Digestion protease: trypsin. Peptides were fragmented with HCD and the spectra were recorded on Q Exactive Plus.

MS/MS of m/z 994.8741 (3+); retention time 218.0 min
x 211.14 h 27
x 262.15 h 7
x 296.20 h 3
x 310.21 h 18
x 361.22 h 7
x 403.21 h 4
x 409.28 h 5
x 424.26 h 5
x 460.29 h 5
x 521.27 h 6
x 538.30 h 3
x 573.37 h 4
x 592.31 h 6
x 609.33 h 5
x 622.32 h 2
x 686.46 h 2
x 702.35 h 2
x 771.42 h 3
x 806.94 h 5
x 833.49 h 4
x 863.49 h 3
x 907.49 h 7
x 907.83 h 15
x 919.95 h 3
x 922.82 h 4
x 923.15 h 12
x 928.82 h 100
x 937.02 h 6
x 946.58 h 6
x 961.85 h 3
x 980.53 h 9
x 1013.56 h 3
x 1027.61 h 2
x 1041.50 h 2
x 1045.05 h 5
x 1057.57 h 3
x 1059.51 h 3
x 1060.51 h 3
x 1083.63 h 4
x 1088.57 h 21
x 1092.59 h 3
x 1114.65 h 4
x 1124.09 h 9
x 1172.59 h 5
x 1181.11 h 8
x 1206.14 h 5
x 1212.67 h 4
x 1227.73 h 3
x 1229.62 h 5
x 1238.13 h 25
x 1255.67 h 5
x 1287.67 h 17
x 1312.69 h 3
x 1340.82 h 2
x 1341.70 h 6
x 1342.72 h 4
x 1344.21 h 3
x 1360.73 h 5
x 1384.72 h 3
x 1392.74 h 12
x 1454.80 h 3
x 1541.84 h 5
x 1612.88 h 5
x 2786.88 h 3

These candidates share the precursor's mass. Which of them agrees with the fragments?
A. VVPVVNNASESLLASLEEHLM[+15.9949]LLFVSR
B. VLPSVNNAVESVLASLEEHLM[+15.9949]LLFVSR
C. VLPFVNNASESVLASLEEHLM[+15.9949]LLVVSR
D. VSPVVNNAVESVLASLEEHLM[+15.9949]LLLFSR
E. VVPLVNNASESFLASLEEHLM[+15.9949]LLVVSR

E
A count of matched b and y ions gives 5 for A, 6 for B, 17 for C, 1 for D and 27 for E.

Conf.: near certain
Fragment ions:
int PL: 211.14
y2: 262.15
b3: 296.20
int VPL: 310.21
y3: 361.22
b4: 409.28
int PLVN: 424.26
y4: 460.29
int PLVNN: 538.30
y5: 573.37
int PLVNNA: 609.33
y6: 686.46
y13^2+: 771.42
y14^2+: 806.94
y7: 833.49
y15^2+: 863.49
y25^3+: 928.82
y16^2+: 937.02
y8: 946.58
y26^3+: 961.85
y17^2+: 980.53
y18^2+: 1045.05
y9: 1083.63
y19^2+: 1088.57
y20^2+: 1124.09
y21-NH3^2+: 1172.59
y21^2+: 1181.11
y22-CH4SO^2+: 1206.14
y10: 1212.67
y22-NH3^2+: 1229.62
y22^2+: 1238.13
y23-CH4SO^2+: 1255.67
y23^2+: 1287.67
y24^2+: 1344.21
y25-CH4SO^2+: 1360.73
y25^2+: 1392.74
y12: 1454.80
y13: 1541.84
y14: 1612.88